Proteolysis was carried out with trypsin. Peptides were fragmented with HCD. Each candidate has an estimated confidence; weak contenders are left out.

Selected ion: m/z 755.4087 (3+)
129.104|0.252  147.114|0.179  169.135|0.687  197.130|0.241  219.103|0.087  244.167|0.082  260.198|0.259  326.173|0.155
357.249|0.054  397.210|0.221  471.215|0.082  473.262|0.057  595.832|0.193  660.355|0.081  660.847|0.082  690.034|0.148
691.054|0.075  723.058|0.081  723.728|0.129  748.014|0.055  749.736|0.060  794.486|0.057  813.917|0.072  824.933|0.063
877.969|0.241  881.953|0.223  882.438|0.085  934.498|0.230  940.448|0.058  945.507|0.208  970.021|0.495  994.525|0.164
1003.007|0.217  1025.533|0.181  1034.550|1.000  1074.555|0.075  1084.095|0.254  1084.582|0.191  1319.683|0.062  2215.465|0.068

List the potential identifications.
  PVEAIKRPSPDEPMTNLELK 99%

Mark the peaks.
129.104 [y1-H2O]; 147.114 [y1]; 169.135 [a2]; 197.130 [b2]; 260.198 [y2]; 326.173 [b3]; 397.210 [b4]; 473.262 [y8++]; 595.832 [b11++]; 660.355 [b12++]; 690.034 [y18+++]; 723.058 [y19+++]; 749.736 [p-NH3+++]; 794.486 [b7]; 813.917 [y14++]; 824.933 [b15++]; 877.969 [y15++]; 881.953 [b16++]; 934.498 [y16++]; 945.507 [y8]; 970.021 [y17++]; 1003.007 [b18++]; 1025.533 [y18-H2O++]; 1034.550 [y18++]; 1074.555 [y9]; 1084.095 [y19++]; 1319.683 [b12]